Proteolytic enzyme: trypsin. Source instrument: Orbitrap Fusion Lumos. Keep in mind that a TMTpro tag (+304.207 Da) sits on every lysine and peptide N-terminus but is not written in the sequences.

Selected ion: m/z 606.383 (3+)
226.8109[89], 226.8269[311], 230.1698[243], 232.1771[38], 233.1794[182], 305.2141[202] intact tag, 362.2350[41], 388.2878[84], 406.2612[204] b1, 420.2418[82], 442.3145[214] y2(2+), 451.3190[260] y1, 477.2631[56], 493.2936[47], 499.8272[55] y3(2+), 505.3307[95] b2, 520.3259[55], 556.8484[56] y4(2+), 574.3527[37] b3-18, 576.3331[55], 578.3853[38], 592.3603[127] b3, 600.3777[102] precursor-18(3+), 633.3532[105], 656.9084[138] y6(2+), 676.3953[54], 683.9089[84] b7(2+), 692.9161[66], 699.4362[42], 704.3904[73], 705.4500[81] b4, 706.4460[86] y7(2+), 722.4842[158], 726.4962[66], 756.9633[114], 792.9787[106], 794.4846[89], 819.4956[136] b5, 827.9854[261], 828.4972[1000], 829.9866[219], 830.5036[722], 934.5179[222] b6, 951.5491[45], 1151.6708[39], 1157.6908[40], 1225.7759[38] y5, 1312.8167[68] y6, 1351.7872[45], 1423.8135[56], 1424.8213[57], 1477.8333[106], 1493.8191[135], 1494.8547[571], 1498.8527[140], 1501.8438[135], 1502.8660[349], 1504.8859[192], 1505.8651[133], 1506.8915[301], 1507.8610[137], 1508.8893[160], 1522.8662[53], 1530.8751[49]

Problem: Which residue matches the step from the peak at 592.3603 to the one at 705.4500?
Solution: The gap amounts to 113.0897; the matching residue is leucine or isoleucine (L/I) at residue mass 113.0841.

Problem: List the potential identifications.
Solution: TVSLNDKK [firm]